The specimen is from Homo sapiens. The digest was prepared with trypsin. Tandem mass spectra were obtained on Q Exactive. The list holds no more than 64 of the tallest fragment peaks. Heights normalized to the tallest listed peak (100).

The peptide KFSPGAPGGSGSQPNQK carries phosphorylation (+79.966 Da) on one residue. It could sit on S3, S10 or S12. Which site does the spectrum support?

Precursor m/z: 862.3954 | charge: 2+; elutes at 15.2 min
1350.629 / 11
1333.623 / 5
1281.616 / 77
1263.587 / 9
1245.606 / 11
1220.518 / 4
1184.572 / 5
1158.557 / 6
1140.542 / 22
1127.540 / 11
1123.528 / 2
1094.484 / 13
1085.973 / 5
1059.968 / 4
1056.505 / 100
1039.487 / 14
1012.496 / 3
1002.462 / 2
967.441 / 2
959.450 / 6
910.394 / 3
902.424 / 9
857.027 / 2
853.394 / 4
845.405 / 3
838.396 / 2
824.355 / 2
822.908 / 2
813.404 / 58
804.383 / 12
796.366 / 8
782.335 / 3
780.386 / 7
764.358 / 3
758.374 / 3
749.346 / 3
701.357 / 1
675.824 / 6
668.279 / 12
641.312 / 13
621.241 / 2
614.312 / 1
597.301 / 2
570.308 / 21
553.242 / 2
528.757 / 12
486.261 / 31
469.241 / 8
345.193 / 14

The peptide is KFS[Phospho]PGAPGGSGSQPNQK, with the modification on S3. The evidence from y(14)++ at 641.312, y(11) at 1056.505 and y(14) at 1281.616 fits S3 and not S10. The signal assigned to y(14)++ at 641.312, y(11) at 1056.505 and y(14) at 1281.616 is compatible with S3 and not with S12.

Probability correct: 99%
Explained peaks:
345.19 b(3)-H3PO4
469.24 y(4)-NH3
486.26 y(4)
528.76 y(11)++
570.31 b(6)-H3PO4
597.30 y(5)-NH3
641.31 y(14)++
668.28 b(6)
675.82 y(15)-H3PO4++
701.36 y(6)
758.37 y(7)
813.40 parent-H3PO4++
845.41 y(8)
853.39 parent-H2O++
902.42 y(9)
959.45 y(10)
1039.49 y(11)-NH3
1056.51 y(11)
1127.54 y(12)
1140.54 b(13)-H3PO4
1184.57 y(13)
1220.52 b(13)-H2O
1281.62 y(14)
1350.63 y(15)-H3PO4